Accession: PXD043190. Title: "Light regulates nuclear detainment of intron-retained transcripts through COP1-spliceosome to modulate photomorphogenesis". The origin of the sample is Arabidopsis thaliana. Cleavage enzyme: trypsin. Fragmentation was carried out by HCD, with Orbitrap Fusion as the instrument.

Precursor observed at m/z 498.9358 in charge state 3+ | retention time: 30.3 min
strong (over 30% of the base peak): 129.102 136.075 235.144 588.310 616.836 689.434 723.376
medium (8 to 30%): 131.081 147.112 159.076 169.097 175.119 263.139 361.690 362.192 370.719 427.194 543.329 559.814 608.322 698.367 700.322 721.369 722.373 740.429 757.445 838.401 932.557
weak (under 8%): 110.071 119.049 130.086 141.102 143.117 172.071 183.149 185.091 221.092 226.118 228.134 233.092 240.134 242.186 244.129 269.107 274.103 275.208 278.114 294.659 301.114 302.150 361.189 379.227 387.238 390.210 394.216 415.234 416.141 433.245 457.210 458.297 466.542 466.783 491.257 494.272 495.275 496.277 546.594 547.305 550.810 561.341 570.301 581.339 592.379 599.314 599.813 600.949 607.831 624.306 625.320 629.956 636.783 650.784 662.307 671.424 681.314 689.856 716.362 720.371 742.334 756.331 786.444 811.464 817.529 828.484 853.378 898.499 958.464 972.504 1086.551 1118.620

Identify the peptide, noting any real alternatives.
VYNGEDKPGFLKK
Est. probability: 99%

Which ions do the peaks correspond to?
[(129.102, "y1-H2O"), (130.086, "y1-NH3"), (136.075, "imm(Y)"), (147.112, "y1"), (235.144, "a2"), (263.139, "b2"), (275.208, "y2"), (301.114, "NGE internal"), (302.150, "PGF internal"), (415.234, "PGFL internal"), (416.141, "NGED internal"), (466.783, "y8^2"), (543.329, "PGFLK internal"), (550.810, "y10-H2O^2"), (559.814, "y10^2"), (592.379, "y5"), (607.831, "y11-H2O^2"), (608.322, "y11-NH3^2"), (616.836, "y11^2"), (689.434, "y6"), (689.856, "y12-NH3^2"), (698.367, "y12^2"), (817.529, "y7"), (932.557, "y8"), (1118.620, "y10")]

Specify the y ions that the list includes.
y1, y2, y5, y6, y7, y8, y10, y11 and y12.

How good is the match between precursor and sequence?
Theoretical m/z 498.9366; mass error -1.5 ppm.

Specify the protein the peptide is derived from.
Rhodanese-like domain-containing protein 4, chloroplastic (STR4, Q9M158), residues 178 to 190; the same sequence is also encoded elsewhere (other genes: 4).